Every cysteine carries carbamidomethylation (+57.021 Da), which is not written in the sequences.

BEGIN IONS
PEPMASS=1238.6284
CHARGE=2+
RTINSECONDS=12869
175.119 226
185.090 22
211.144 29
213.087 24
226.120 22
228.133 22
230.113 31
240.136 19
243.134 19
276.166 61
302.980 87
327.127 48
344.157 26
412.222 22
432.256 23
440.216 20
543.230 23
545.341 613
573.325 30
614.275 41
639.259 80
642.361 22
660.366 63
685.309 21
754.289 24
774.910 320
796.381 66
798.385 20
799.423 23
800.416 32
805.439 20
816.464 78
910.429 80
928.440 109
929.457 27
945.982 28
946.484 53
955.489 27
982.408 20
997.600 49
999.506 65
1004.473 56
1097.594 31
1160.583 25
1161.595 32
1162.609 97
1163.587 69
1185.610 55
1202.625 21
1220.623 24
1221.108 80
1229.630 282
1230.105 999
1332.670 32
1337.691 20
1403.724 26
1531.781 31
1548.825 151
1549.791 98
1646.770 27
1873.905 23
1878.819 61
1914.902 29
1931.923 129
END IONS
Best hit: QTNLENLDQAFSVAERDLGVTR (99%)
Theoretical neutral mass: 2475.2354 Da
Mass error: +2.8 ppm
Bonds covered: 10 of 21
Source protein: Plectin (PLEC, Q15149)
Position in protein: 350-371
Species: Homo sapiens
Assignments: 175.119 y1, 213.087 b2-NH3, 228.133 internal NL, 230.113 b2, 243.134 internal LE, 276.166 y2, 327.127 b3-NH3, 344.157 b3, 432.256 y4, 440.216 b4-NH3, 545.341 y5, 642.361 y6-H2O, 660.366 y6, 774.910 y14++, 796.381 b7-NH3, 816.464 y7, 910.429 b8-H2O, 928.440 b8, 945.982 y17++, 946.484 y17++ iso1, 999.506 y9-NH3, 1097.594 y10-H2O, 1185.610 y11-NH3, 1229.630 p-H2O++, 1230.105 p-NH3++, 1332.670 y12-NH3, 1403.724 y13-NH3, 1531.781 y14-NH3, 1548.825 y14, 1914.902 b17-NH3, 1931.923 b17

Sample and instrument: The sample originates from Homo sapiens. Protein digestion was performed with trypsin. The technique used to fragment the peptides was HCD.